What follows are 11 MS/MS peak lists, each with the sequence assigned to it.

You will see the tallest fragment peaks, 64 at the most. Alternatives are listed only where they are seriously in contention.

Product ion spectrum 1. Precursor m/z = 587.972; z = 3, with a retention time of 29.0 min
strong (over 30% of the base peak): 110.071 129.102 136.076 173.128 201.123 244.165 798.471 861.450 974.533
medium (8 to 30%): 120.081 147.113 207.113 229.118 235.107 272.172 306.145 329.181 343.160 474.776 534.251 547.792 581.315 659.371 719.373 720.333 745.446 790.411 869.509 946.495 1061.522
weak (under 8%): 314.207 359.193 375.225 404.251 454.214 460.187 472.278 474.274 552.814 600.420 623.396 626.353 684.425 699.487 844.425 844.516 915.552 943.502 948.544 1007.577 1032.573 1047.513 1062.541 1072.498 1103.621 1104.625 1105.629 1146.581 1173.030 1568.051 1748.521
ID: VDVSSKVEVVWADNSK
Match probability: 0.90
Other possibilities: none
Taxon: Homo sapiens
Fragment matches: 129.10 [y1-H2O], 147.11 [y1], 534.25 [y5], 720.33 [y6], 844.43 [b8], 943.50 [b9], 1047.51 [y9], 1146.58 [y10]

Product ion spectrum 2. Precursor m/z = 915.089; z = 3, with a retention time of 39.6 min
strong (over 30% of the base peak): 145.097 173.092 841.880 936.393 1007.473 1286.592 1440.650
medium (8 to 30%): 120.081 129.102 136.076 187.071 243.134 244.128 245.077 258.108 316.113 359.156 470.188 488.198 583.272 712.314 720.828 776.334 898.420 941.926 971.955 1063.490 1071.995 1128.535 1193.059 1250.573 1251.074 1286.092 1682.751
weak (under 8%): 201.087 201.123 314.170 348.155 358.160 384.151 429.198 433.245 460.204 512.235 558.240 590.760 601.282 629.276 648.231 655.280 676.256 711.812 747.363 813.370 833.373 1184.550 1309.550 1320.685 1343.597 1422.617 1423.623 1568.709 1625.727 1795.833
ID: TAADELEAFLGGGAPGGRHPGGGDYEEL
Match probability: 0.99
Other possibilities: none
Taxon: Homo sapiens
Fragment matches: 120.08 [imm. F], 136.08 [imm. Y], 145.10 [a2], 173.09 [b2], 187.07 [int(AD)], 201.09 [int(EA)], 243.13 [y2-H2O], 244.13 [b3], 245.08 [int(DE)], 258.11 [int(AAD)], 314.17 [int(LEA)], 316.11 [int(ADE)], 348.16 [int(EAF)], 358.16 [int(DEL)], 359.16 [b4], 384.15 [int(PGGGD)], 429.20 [int(ADEL)], 460.20 [a5], 470.19 [b5-H2O], 488.20 [b5], 583.27 [b6-H2O], 601.28 [b6], 712.31 [b7-H2O], 720.83 [y14 2+], 813.37 [y17 2+], 833.37 [y18-NH3 2+], 841.88 [y18 2+], 898.42 [y19 2+], 936.39 [y9], 971.96 [y20 2+], 1007.47 [y21 2+], 1063.49 [y22-NH3 2+], 1072.00 [y22 2+], 1128.54 [y23 2+], 1184.55 [y24-NH3 2+], 1193.06 [y24 2+], 1250.57 [y25 2+], 1251.07 [y25 2+ 13C], 1286.09 [y26 2+], 1286.59 [y26 2+ 13C], 1343.60 [y13], 1423.62 [y14-NH3], 1440.65 [y14], 1568.71 [y16], 1625.73 [y17], 1682.75 [y18], 1795.83 [y19]

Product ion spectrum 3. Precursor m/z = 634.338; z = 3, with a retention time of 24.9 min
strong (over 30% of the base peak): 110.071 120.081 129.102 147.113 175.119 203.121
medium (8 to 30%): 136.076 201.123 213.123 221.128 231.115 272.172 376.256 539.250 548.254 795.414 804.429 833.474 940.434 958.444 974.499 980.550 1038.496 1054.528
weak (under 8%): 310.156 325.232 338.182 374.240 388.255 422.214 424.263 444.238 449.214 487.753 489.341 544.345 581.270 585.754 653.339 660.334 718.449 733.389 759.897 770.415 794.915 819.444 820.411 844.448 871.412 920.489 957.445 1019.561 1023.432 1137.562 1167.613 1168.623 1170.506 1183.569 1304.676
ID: FTKLNESTFDTQITKK
Match probability: 0.99
Other possibilities: none
Taxon: Homo sapiens
Fragment matches: 120.08 [imm. F], 129.10 [y1-H2O], 147.11 [y1], 221.13 [a2], 231.12 [b2-H2O], 376.26 [y3], 489.34 [y4], 718.45 [y6], 733.39 [b6], 833.47 [y7], 980.55 [y8], 1168.62 [y10], 1183.57 [b10]

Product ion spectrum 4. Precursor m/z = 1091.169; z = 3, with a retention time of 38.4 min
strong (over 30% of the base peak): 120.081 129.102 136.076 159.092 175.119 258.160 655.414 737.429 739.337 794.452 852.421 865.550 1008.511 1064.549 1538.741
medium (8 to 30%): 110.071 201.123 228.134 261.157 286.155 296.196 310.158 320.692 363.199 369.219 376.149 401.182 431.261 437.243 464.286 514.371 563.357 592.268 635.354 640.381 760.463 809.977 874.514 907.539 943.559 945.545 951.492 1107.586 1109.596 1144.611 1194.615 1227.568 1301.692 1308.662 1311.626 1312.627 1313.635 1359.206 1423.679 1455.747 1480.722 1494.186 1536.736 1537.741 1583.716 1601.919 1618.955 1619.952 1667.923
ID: WVDYSDKYGLGYQLC[Carbamidomethyl]DNSVGVLFNDSTR
Match probability: 0.99
Other possibilities: none
Taxon: Homo sapiens
Fragment matches: 120.08 [imm. F], 136.08 [imm. Y], 159.09 [imm. W], 175.12 [y1], 228.13 [int(GLG)], 258.16 [a2], 286.16 [b2], 363.20 [y3], 401.18 [b3], 592.27 [y5], 739.34 [y6], 852.42 [y7], 951.49 [y8], 1008.51 [y9], 1107.59 [y10], 1194.62 [y11], 1227.57 [b10], 1308.66 [y12], 1423.68 [y13], 1583.72 [y14]

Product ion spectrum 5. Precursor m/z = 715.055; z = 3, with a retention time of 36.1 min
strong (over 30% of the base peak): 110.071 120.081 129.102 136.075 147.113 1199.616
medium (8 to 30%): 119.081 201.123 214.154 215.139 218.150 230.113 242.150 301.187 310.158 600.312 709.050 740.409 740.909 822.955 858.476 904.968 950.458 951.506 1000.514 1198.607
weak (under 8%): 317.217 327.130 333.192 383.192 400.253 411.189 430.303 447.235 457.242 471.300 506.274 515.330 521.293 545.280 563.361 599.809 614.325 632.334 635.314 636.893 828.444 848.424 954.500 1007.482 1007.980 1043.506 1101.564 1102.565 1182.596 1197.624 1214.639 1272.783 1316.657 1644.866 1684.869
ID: QLGEANEEFALRVQQLVAK
Match probability: 0.99
Other possibilities: none
Taxon: Homo sapiens
Fragment matches: 120.08 [imm. F], 129.10 [y1-H2O], 147.11 [y1], 201.12 [y2-NH3], 214.15 [a2], 218.15 [y2], 242.15 [b2], 317.22 [y3], 411.19 [b4-NH3], 430.30 [y4], 471.30 [y8 2+], 563.36 [y10 2+], 636.89 [y11 2+], 709.05 [p-H2O 3+], 822.96 [y14 2+], 848.42 [b15-H2O 2+], 858.48 [y15 2+], 904.97 [b16-H2O 2+], 951.51 [y17 2+], 954.50 [b17-H2O 2+], 1272.78 [y11]

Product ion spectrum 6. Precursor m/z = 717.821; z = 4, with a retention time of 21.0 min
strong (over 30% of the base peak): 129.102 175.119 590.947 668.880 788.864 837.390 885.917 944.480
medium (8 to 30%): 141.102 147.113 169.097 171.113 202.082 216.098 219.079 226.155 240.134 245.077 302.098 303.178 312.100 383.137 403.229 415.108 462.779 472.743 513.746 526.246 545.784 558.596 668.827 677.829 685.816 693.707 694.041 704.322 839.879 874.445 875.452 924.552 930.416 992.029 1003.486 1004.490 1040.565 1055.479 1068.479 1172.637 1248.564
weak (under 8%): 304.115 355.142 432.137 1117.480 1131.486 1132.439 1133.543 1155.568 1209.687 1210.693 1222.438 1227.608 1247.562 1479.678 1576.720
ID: SNDDLDVSESKGC[Carbamidomethyl]MEEKPQEVQTSR
Match probability: 0.90
Other possibilities: none
Taxon: Homo sapiens
Fragment matches: 175.12 [y1], 202.08 [b2], 415.11 [b4-NH3], 432.14 [b4], 472.74 [y8 2+], 839.88 [y14 2+], 944.48 [y8], 1055.48 [y18 2+]

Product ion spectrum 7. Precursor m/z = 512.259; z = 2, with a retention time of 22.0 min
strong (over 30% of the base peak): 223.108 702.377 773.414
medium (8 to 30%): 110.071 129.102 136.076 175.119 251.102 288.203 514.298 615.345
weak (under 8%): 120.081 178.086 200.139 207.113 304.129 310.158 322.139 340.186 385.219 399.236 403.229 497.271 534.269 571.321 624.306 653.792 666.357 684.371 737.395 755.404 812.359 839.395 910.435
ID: SYASTPELR
Match probability: 0.99
Other possibilities: none
Fragment matches: 136.08 [imm. Y], 175.12 [y1], 223.11 [a2], 251.10 [b2], 288.20 [y2], 304.13 [b3-H2O], 322.14 [b3], 340.19 [int(PEL)], 399.24 [y3-H2O], 497.27 [y4-NH3], 514.30 [y4], 615.35 [y5], 684.37 [y6-H2O], 702.38 [y6], 755.40 [y7-H2O], 773.41 [y7]

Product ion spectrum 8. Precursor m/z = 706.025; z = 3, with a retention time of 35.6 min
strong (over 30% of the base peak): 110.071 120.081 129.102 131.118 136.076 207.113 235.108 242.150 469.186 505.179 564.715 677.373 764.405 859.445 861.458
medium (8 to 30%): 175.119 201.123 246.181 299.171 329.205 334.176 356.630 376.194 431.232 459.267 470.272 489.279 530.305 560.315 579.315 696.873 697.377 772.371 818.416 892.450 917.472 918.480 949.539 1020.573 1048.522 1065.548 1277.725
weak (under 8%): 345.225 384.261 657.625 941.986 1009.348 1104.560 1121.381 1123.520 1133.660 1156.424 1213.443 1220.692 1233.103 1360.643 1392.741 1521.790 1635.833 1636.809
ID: YAVFNEDGSLAELKGFEVK
Match probability: 0.99
Other possibilities: none
Taxon: Homo sapiens
Fragment matches: 120.08 [imm. F], 129.10 [y1-H2O], 136.08 [imm. Y], 207.11 [a2], 235.11 [b2], 246.18 [y2], 334.18 [b3], 579.32 [y5], 696.87 [y13 2+], 697.38 [y13 2+ 13C], 818.42 [y15 2+], 949.54 [y8], 1020.57 [y9], 1133.66 [y10], 1220.69 [y11], 1277.73 [y12], 1392.74 [y13], 1521.79 [y14], 1635.83 [y15]

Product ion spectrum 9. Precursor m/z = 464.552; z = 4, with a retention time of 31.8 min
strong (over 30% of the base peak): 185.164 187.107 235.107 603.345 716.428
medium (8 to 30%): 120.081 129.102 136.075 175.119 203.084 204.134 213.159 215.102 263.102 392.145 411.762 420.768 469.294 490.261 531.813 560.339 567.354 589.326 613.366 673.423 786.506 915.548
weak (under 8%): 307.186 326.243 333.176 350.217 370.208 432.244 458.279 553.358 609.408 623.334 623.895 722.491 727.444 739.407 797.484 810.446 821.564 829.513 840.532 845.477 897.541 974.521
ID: RVTLEKLPPVLVLHLK
Match probability: 0.90
Other possibilities: none
Taxon: Homo sapiens
Fragment matches: 120.08 [b2-NH3 2+], 129.10 [y1-H2O], 411.76 [b7-H2O 2+], 420.77 [b7 2+], 469.29 [b8 2+], 567.35 [b10 2+], 609.41 [y5], 623.90 [b11 2+], 722.49 [y6], 727.44 [b6], 821.56 [y7], 840.53 [b7]

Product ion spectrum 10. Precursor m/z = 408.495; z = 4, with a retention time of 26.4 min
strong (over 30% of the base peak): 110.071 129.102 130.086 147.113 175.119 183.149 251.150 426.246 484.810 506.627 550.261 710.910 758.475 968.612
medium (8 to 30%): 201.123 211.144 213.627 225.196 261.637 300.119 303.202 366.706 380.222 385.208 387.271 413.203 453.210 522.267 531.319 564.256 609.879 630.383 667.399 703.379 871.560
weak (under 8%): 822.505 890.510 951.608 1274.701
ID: LPSDLHPIKVVEGVK
Match probability: 0.99
Other possibilities: none
Taxon: Homo sapiens
Fragment matches: 110.07 [imm. H], 129.10 [y1-H2O], 130.09 [y1-NH3], 147.11 [y1], 183.15 [a2], 211.14 [b2], 251.15 [int(LH)], 300.12 [int(PSD)], 303.20 [y3], 380.22 [y14 4+], 385.21 [a4], 413.20 [b4], 453.21 [int(SDLH)], 484.81 [y9 2+], 506.63 [y14 3+], 550.26 [int(PSDLH)], 609.88 [y11 2+], 630.38 [y6], 667.40 [y12 2+], 710.91 [y13 2+], 758.48 [y7], 871.56 [y8], 968.61 [y9]

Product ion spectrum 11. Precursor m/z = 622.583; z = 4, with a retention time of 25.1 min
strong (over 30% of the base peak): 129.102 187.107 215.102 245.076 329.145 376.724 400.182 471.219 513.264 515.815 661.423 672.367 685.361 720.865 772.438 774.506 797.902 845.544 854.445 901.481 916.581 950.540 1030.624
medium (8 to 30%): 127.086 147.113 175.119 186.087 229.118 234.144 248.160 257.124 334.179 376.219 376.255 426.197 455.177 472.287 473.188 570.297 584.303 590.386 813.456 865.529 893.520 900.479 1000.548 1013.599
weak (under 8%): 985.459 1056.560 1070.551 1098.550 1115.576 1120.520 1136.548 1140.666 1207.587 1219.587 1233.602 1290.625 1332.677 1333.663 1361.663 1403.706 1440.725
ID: VGERQPLLGPPESMREHVVAASK
Match probability: 0.90
Other possibilities: none
Fragment matches: 129.10 [a2], 147.11 [y1], 234.14 [y2], 334.18 [b6 2+], 376.22 [y4], 513.26 [y14 3+], 570.30 [b5], 720.87 [y13 2+], 797.90 [y15 2+], 854.45 [y16 2+], 865.53 [a8], 893.52 [b8], 950.54 [b9], 1056.56 [b19 2+], 1440.73 [y13]

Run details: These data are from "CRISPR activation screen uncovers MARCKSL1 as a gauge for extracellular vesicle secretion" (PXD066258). Organism(s): Homo sapiens. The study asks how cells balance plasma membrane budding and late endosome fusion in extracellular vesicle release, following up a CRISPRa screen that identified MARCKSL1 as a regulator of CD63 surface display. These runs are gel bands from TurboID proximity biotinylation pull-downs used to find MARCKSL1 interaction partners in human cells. The digest was prepared with trypsin. Peptides were fragmented with HCD.